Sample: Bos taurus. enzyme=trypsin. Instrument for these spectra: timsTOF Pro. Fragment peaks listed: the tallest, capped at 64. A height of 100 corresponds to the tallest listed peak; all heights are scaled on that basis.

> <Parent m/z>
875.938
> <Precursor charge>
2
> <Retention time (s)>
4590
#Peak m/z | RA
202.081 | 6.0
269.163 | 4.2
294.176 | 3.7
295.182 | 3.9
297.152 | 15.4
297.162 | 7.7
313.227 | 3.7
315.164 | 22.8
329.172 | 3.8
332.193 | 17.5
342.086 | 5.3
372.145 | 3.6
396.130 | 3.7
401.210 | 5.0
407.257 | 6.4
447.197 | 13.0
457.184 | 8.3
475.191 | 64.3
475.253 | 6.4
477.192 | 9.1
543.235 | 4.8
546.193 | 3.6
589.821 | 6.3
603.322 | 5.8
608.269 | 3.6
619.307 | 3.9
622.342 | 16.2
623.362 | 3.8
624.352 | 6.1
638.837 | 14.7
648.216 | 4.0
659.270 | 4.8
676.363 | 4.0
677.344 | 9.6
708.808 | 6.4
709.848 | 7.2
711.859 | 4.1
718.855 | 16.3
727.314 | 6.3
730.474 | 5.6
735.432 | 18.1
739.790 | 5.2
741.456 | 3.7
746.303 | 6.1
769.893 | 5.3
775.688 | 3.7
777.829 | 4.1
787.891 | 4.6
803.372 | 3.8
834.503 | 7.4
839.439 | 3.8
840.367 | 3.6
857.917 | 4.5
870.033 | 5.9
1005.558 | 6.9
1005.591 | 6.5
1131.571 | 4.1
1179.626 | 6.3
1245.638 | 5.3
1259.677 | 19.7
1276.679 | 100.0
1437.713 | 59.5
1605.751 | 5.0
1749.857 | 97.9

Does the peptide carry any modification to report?
Yes, the peptide bears carbamidomethylation on C4.

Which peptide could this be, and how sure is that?
NSLC[Carbamidomethyl]PSSGNVITNLFK [99%]

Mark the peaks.
294.176  y2 +FK
407.257  y3 +L
622.342  y5 +TN
735.432  y6 +I
834.503  y7 +V
1005.558  y9 +GN
1179.626  y11 +SS
1276.679  y12 +P
638.837  y12++
718.855  y13++ +C[Carbamidomethyl]
202.081  b2 +NS
315.164  b3 +L
475.191  b4 +C[Carbamidomethyl]
659.270  b6 +PS
746.303  b7 +S
1259.677  y12-NH3
709.848  y13-H2O++
297.152  b3-H2O
457.184  b4-H2O
447.197  a4